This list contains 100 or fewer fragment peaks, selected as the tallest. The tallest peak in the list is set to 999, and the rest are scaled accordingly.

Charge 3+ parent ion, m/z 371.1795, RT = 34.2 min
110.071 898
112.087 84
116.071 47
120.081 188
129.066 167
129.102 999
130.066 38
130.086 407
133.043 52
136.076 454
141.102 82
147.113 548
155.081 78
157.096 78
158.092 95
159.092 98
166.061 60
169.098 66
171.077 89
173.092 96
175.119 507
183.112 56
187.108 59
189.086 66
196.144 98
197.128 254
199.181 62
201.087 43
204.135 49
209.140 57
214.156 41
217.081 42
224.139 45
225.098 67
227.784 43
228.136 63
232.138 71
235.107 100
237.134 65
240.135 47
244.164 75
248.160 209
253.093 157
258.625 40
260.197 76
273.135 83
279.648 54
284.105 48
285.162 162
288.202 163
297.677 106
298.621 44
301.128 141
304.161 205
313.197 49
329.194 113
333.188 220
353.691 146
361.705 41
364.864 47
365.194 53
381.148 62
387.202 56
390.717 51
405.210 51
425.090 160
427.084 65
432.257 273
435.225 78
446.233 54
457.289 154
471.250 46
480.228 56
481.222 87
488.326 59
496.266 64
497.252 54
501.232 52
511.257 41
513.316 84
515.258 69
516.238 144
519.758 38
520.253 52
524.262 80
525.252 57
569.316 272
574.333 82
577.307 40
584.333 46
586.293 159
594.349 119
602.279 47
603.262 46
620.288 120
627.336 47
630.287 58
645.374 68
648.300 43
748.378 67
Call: TDFKEQDTK
Est. probability: 0.98
Elemental formula: C47H74N12O19 | Protein match: E3 ubiquitin-protein ligase listerin (Ltn1, Q6A009) | Protein's organism: Mus musculus | Measured neutral mass: 1110.517 Da | Residues the ladder does not order: T1-D2, E5-D7
Peak assignments: 116.071 [y2-NH3^2+], 120.081 [imm F], 129.102 [y1-H2O], 130.086 [y1-NH3], 147.113 [y1], 173.092 [y3-H2O^2+], 189.086 [a2], 217.081 [b2], 248.160 [y2], 602.279 [y5-H2O], 603.262 [y5-NH3], 620.288 [y5], 748.378 [y6]

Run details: The biological source of the sample is Mus musculus. The digesting enzyme was trypsin. Fragmentation: HCD; instrument: Orbitrap Exploris 480.